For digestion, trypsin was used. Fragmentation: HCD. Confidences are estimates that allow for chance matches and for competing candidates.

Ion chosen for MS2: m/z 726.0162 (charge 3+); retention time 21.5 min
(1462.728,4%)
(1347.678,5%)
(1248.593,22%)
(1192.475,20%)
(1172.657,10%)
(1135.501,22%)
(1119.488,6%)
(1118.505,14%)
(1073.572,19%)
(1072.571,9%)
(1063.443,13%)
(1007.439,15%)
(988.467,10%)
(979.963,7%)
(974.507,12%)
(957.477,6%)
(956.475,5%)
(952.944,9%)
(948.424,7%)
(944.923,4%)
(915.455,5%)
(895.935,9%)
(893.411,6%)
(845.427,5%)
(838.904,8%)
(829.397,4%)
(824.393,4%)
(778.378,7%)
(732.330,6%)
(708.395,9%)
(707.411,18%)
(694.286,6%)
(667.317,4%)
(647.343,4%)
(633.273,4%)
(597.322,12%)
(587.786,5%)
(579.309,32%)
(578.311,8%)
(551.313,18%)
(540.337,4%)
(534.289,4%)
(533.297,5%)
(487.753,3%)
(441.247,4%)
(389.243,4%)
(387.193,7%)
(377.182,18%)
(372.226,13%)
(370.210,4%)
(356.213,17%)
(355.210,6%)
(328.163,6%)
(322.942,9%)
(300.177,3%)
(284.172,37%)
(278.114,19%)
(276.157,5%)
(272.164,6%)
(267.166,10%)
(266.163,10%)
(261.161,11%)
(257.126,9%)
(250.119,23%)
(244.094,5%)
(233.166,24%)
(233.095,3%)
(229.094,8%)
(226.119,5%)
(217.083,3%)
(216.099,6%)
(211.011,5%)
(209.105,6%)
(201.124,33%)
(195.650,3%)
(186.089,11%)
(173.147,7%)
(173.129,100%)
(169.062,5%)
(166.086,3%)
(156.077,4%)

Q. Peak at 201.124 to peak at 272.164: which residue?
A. It works out to 71.040, which fits alanine (A) (residue mass 71.037).

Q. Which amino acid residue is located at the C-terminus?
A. Lysine (K).

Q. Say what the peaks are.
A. 276.157 [y2]; 533.297 [y4]; 647.343 [y5]; 778.378 [y6]; 893.411 [y7]; 1007.439 [y8]; 1135.501 [y9]; 1248.593 [y10]; 1347.678 [y11]; 838.904 [y14²⁺]; 895.935 [y15²⁺]; 952.944 [y16²⁺]; 988.467 [y17²⁺]; 201.124 [b2]; 272.164 [b3]; 829.397 [b8]; 387.193 [y3-H2O]; 1118.505 [y9-NH3]; 979.963 [y17-NH3²⁺]; 173.129 [a2]; 328.163 [int NNV]; 441.247 [int NNVI]

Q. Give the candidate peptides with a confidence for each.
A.
  SLANNTNNVIQNDMNKEEK (confidence 99%)

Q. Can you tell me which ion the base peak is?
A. The ion observed at m/z 173.129 is a2. It represents the first 2 residues (SL), charge 1+, minus CO.